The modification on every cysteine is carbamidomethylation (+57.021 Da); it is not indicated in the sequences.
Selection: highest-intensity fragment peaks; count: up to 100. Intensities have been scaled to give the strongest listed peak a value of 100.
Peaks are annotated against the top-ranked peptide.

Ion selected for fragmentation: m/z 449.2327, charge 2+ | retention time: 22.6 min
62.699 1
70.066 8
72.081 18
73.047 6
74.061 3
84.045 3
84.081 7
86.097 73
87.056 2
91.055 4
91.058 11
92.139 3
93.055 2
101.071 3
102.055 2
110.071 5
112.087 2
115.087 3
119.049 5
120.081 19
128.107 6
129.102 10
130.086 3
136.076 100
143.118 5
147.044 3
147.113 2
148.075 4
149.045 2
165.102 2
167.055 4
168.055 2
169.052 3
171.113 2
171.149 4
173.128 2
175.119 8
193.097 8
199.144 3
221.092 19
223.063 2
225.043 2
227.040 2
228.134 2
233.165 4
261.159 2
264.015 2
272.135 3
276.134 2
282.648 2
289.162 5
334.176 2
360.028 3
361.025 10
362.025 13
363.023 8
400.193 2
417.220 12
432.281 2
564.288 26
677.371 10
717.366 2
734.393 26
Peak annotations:
84.045 imm(Q-NH3)
86.097 imm(L/I)
87.056 imm(N)
101.071 imm(Q)
112.087 imm(R-NH3)
120.081 imm(F)
136.076 imm(Y)
143.118 int(GL-CO)
171.113 int(GL)
175.119 y(1)
193.097 a(2)
221.092 b(2)
233.165 int(LF-CO)
261.159 int(LF)
272.135 y(2)-NH3
276.134 int(FQ)
282.648 y(4)(2+)
289.162 y(2)
334.176 b(3)
400.193 y(3)-NH3
417.220 y(3)
564.288 y(4)
677.371 y(5)
717.366 y(6)-NH3
734.393 y(6)
Proposed peptides:
* YGLFQNR 99%
Molecular formula: C41H60N12O11 | Calculated mass: 896.4505 Da | Share of listed intensity explained: 66% | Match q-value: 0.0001 | Observed mass: 896.451 Da | Order not shown by the fragments: none

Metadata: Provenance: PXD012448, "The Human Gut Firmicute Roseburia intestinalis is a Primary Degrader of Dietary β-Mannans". The sample originates from Roseburia intestinalis L1-82. The study asks how the gut Firmicute Roseburia intestinalis degrades dietary β-mannans. Cultures grown on YCFA with glucose or acetylated galactoglucomannan (AcGGM) as sole carbon source were compared by label-free proteomics of gel-fractionated proteins. Proteins were cut into peptides with trypsin. Instrument = Q Exactive; fragmentation = HCD.